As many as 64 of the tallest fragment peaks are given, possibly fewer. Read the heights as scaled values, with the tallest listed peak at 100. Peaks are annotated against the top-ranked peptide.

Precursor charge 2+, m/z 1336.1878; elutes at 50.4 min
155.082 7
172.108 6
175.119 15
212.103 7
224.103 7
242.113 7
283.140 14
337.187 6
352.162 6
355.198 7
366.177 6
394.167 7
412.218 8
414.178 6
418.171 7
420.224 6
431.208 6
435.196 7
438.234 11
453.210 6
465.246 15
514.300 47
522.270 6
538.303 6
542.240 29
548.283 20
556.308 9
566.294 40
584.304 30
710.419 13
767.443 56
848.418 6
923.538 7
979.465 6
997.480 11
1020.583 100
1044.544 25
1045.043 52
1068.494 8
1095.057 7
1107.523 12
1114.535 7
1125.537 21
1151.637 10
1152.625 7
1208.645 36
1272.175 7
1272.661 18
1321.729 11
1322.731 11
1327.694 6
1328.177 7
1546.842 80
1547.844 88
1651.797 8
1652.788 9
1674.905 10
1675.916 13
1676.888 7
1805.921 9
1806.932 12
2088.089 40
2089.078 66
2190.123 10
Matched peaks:
  175.119 y1
  514.300 y4
  710.419 y6
  767.443 y7
  923.538 y9
  1020.583 y10
  1151.637 y11
  1208.645 y12
  1321.729 y13
  1546.842 y15
  1674.905 y16
  1805.921 y17
  2088.089 y21
  1044.544 y21^2+
  1095.057 y22^2+
  1272.175 y26^2+
  283.140 b4
  584.304 b7
  997.480 b12
  1125.537 b13
  1651.797 b18
  352.162 b5-H2O
  465.246 b6-H2O
  566.294 b7-H2O
  848.418 b11-H2O
  979.465 b12-H2O
  1107.523 b13-H2O
  556.308 a7
  155.082 GP internal
  212.103 GPG internal
  224.103 PGS-H2O internal
  242.113 PGS internal
  355.198 PGSL internal
  414.178 PGGAM internal
  542.240 PGGAMQ internal
  1045.043 y21^2+ isotope
  1322.731 y13 isotope
  1547.844 y15 isotope
  1652.788 b18 isotope
  1675.916 y16 isotope
  1806.932 y17 isotope
  2089.078 y21 isotope
Best hit: AGPGSLTPGGAMQPQLGMPGVGPVPLER [confident]
Modifications: none
Chemical formula: C116H191N33O35S2
Theoretical neutral mass: 2670.3622 Da
Error: -0.4 ppm
Share of listed intensity explained: 84%
Neutral mass: 2670.361 Da
Order not shown by the fragments: A1-G2, P3-G4, S5-L6, P8-A11, P14-Q15, G20-V21, P23-V24, P25-E27

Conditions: The sample was prepared from Homo sapiens. The experiment used HCD for fragmentation.